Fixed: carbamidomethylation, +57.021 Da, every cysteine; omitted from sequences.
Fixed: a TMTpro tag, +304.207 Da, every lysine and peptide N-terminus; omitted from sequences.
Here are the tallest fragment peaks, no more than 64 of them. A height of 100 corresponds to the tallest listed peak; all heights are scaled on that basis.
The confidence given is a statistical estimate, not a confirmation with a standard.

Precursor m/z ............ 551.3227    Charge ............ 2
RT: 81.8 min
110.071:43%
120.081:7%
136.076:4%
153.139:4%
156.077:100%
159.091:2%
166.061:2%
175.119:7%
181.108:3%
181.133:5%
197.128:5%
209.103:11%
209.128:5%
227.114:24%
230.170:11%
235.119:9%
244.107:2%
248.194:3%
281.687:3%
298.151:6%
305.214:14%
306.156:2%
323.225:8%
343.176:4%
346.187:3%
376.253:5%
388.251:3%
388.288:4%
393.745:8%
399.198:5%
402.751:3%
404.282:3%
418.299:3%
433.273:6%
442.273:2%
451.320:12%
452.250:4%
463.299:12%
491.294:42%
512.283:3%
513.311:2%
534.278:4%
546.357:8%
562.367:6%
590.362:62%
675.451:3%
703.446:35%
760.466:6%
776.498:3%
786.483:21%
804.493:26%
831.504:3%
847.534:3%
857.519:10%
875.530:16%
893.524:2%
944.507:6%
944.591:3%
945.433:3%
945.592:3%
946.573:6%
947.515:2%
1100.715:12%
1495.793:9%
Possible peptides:
  WVLTAAH 50%
  WVITAAH 50%
The I/L forms fit the peaks equally well.
Fragment matches for the leading candidate:
156.077  y1
227.114  y2
298.151  y3
399.198  y4
512.283  y5
491.294  b1
590.362  b2
703.446  b3
804.493  b4
875.530  b5
946.573  b6
209.103  y2-H2O
786.483  b4-H2O
857.519  b5-H2O
463.299  a1
562.367  a2
675.451  a3
776.498  a4
847.534  a5
110.071  H immonium
159.091  W immonium
305.214  cleaved tag

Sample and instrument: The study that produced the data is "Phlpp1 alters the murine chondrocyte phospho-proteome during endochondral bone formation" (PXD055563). Sample organism: Mus musculus. Sample details: material: chondrocytes; extract: total protein (unenriched); fraction: 04. The enzyme used for digestion was trypsin. What were the spectra measured on? Orbitrap Fusion Lumos.